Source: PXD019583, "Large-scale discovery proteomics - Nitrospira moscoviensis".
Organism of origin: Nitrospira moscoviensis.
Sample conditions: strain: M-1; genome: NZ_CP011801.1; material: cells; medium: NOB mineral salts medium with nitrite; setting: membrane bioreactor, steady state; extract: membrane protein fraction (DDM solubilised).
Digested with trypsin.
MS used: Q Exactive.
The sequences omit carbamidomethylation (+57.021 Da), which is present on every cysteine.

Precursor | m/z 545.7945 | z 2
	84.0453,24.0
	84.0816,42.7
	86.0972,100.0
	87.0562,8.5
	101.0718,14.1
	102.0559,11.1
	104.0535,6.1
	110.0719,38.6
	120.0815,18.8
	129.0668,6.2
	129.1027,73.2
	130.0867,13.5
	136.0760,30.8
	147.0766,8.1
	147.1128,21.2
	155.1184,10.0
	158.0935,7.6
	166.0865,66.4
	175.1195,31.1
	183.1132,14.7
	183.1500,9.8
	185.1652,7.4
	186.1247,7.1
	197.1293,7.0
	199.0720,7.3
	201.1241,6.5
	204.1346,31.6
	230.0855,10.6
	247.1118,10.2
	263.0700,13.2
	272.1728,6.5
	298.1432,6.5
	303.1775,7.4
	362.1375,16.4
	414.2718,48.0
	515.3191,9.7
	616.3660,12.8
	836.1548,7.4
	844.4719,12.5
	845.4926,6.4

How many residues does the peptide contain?
10 amino acid residues.

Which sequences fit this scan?
VM[+15.9949]DLTTPIGK (confidence 99%)

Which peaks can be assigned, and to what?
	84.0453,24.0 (n/a)
	84.0816,42.7 (immonium K-NH3)
	86.0972,100.0 (immonium L/I)
	87.0562,8.5 (n/a)
	101.0718,14.1 (n/a)
	102.0559,11.1 (n/a)
	104.0535,6.1 (immonium M)
	110.0719,38.6 (n/a)
	120.0815,18.8 (n/a)
	129.0668,6.2 (n/a)
	129.1027,73.2 (y(1)-H2O)
	130.0867,13.5 (y(1)-NH3)
	136.0760,30.8 (n/a)
	147.0766,8.1 (n/a)
	147.1128,21.2 (y(1))
	155.1184,10.0 (n/a)
	158.0935,7.6 (n/a)
	166.0865,66.4 (n/a)
	175.1195,31.1 (n/a)
	183.1132,14.7 (b(2)-CH4SO)
	183.1500,9.8 (n/a)
	185.1652,7.4 (n/a)
	186.1247,7.1 (y(2)-H2O)
	197.1293,7.0 (n/a)
	199.0720,7.3 (n/a)
	201.1241,6.5 (n/a)
	204.1346,31.6 (y(2))
	230.0855,10.6 (n/a)
	247.1118,10.2 (b(2))
	263.0700,13.2 (n/a)
	272.1728,6.5 (n/a)
	298.1432,6.5 (n/a)
	303.1775,7.4 (n/a)
	362.1375,16.4 (b(3))
	414.2718,48.0 (y(4))
	515.3191,9.7 (y(5))
	616.3660,12.8 (y(6))
	836.1548,7.4 (n/a)
	844.4719,12.5 (y(8))
	845.4926,6.4 (n/a)

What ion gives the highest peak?
The ion observed at m/z 86.0972 is immonium L/I. It represents the immonium ion of leucine or isoleucine.

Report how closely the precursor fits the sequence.
Calculated m/z: 545.7943; error: +0.4 ppm.